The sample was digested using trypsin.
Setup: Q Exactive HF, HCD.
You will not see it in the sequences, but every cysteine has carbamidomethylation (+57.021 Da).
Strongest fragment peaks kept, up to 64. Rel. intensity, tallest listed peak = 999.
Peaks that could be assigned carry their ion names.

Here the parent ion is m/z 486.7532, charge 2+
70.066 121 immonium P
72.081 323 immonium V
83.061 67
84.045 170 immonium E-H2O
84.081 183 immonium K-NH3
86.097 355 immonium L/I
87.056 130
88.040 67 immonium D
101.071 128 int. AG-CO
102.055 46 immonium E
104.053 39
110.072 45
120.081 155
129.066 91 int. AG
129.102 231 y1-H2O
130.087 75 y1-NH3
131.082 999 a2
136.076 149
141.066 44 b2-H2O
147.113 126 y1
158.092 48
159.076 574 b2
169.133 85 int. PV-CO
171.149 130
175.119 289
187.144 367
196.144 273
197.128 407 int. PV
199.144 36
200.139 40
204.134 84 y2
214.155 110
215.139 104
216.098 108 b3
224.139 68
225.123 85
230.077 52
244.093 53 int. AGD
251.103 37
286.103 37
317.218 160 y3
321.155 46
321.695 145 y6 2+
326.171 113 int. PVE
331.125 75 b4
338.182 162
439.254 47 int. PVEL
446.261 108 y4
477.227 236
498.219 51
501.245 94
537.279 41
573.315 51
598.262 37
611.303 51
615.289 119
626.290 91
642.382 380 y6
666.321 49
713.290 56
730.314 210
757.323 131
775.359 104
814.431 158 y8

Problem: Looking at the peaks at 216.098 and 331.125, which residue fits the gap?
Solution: The difference is 115.027, which corresponds to aspartate (D), residue mass 115.027.

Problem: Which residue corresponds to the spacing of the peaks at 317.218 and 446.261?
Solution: Measured gap 129.043 versus residue mass 129.043: a match to glutamate (E).

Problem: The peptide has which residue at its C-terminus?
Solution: K, that is, lysine.

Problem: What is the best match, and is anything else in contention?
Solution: SAGDPVELGK
Chance of being right: 0.99

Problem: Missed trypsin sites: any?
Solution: Zero.

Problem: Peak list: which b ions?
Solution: b2, b3 and b4.

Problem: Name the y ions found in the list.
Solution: y1, y2, y3, y4, y6 and y8.